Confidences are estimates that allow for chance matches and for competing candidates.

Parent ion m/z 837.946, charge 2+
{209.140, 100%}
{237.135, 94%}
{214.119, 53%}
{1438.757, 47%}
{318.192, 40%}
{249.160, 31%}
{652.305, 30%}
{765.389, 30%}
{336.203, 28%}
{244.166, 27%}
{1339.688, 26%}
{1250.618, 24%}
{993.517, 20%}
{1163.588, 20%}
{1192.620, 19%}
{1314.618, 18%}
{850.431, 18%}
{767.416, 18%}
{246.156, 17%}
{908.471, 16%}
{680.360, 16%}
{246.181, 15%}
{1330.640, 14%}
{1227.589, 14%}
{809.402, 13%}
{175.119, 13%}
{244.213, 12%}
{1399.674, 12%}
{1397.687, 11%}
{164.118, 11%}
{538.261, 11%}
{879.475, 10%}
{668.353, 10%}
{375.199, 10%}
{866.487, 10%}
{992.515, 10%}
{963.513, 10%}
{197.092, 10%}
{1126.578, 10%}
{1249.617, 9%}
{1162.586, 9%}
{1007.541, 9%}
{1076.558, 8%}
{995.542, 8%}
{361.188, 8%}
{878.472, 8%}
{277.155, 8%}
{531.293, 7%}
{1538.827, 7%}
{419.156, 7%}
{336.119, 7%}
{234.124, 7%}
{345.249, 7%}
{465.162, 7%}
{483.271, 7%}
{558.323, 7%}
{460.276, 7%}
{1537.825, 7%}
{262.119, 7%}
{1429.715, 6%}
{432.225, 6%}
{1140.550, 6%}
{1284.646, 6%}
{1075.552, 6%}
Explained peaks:
* 246.181 = y2
* 345.249 = y3
* 460.276 = y4
* 680.360 = y6
* 809.402 = y7
* 908.471 = y8
* 1007.541 = y9
* 1192.620 = y11
* 1339.688 = y12
* 1438.757 = y13
* 1537.825 = y14
* 237.135 = b2
* 336.203 = b3
* 483.271 = b4
* 668.353 = b6
* 767.416 = b7
* 866.487 = b8
* 1330.640 = b12
* 1429.715 = b13
* 318.192 = b3-H2O
* 209.140 = a2
* 336.119 = int. GYD
* 432.225 = int. VFGQ
* 465.162 = int. EGYD
* 1538.827 = y14+i
Top candidate: HVVFGQVVEGYDVVK - 99%
Modified residues: none
Molecular formula: C78H119N19O22
Backbone bonds with an ion: 11 of 14
From protein: Peptidyl-prolyl cis-trans isomerase (EHI_125840, A0A8U0WPD6)
Location: 128-142
Species: Entamoeba histolytica
Probable second peptide in the scan: VNFSSM[+15.9949]NLINYEAR (2+, m/z 837.40): y1 175.119, b2 214.119, y2 246.156, b3 361.188, y3 375.199, y4 538.261, y5 652.305, y6 765.389, y7 878.472, y8 992.515

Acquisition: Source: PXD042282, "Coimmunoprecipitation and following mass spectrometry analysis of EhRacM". The sample under study is from Entamoeba histolytica HM-1:IMSS. Experimental condition: strain: HM-1:IMSS; material: trophozoites; genotype: empty vector (pEhEx-HA mock); treatment: DSP crosslinking; medium: BIS medium; extract: anti-HA co-immunoprecipitation eluate. Digest: trypsin. The instrument in this experiment was Orbitrap Fusion Lumos.